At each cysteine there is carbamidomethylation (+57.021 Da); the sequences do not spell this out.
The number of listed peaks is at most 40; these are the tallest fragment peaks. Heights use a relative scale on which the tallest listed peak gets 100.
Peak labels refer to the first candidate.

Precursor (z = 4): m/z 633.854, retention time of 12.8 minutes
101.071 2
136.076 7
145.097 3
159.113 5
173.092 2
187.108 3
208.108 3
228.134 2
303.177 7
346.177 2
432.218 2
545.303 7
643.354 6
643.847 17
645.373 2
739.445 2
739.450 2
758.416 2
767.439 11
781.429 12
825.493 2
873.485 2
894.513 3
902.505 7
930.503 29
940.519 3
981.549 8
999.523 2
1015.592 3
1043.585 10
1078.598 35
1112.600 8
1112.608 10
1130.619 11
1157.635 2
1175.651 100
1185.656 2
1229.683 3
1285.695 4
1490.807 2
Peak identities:
y2 +QR 303.177
y3 +E 432.218
y4 +L 545.303
y6 +HV 781.429
y7 +L 894.513
y8 +S 981.549
y9 +P 1078.598
y10 +P 1175.651
b2 +AT 173.092
b7 767.439
b8 +Y 930.503
b9 +I 1043.585
b10 +S 1130.619
b11 +V 1229.683
y10-H2O 1157.635
y11-H2O 1285.695
y11-H2O 2+ 643.354
y11-NH3 2+ 643.847
b10-H2O 1112.608
a2 145.097
a7 739.445
a8 902.505
a9 1015.592
SV-CO internal 159.113
SV internal 187.108
VQ internal 228.134
immonium Q 101.071
immonium Y 136.076
What it could be:
  ATDLRPIYISVQPPSLHVLEQR (confident)
PTMs: none | Molecular formula: C114H186N32O33 | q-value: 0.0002 | Precursor neutral mass: 2531.387 Da | Residues the ladder does not order: A1-T2, D3-I7, H17-V18, Q21-R22

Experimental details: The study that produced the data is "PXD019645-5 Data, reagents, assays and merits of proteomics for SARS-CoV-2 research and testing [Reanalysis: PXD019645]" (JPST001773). Enzyme: trypsin. The mass spectrometer used for acquisition was Orbitrap Fusion Lumos.